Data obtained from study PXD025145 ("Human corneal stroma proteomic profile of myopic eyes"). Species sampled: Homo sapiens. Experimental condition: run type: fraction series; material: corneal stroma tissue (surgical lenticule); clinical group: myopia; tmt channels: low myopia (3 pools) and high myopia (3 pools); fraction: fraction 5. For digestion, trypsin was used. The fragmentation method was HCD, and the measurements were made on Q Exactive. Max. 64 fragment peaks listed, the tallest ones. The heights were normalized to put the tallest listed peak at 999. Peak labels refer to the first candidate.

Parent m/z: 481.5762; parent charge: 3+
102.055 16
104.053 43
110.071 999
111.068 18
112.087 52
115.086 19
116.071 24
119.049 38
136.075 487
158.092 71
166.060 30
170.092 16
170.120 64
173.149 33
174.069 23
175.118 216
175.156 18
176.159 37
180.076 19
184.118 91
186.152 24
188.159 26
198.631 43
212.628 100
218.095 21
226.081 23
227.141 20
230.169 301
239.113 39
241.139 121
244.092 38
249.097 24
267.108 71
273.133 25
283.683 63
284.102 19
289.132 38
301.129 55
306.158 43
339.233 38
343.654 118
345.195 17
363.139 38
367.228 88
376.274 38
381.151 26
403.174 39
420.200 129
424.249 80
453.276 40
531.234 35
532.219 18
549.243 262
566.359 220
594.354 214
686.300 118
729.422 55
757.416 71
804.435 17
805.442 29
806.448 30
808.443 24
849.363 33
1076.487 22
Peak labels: 102.055 = imm E, 104.053 = imm M, 110.071 = imm H, 112.087 = imm R-NH3, 136.075 = imm Y, 158.092 = y1-NH3+, 175.118 = y1+, 184.118 = b1++, 212.628 = b2++, 226.081 = internal-EN-H2O, 230.169 = tag ion, 239.113 = internal-HE-CO, 241.139 = b3++, 244.092 = internal-EN, 249.097 = internal-HE-H2O, 267.108 = internal-HE, 273.133 = internal-YH-CO, 289.132 = y2-NH3+, 301.129 = internal-YH, 306.158 = y2+, 339.233 = a1+, 343.654 = y5++, 363.139 = internal-HEN-H2O, 367.228 = b1+, 381.151 = internal-HEN, 403.174 = y3-NH3+, 420.200 = y3+, 424.249 = b2+, 453.276 = a3+, 531.234 = y4-H2O+, 532.219 = y4-NH3+, 549.243 = y4+, 566.359 = a4+, 594.354 = b4+, 686.300 = y5+, 729.422 = a5+, 757.416 = b5+, 849.363 = y6+, 1076.487 = y9+
Best candidate: [TMT6plex]-HGGLYHENMR, near certain, 99%
Modifications: a TMT 6/10/11-plex tag on the N-terminus; Monoisotopic mass: 1441.7088 Da; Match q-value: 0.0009; From protein: Complement factor H (CFH, P08603); Species: Homo sapiens; Precursor neutral mass: 1441.707 Da; Stretches of unproven order: none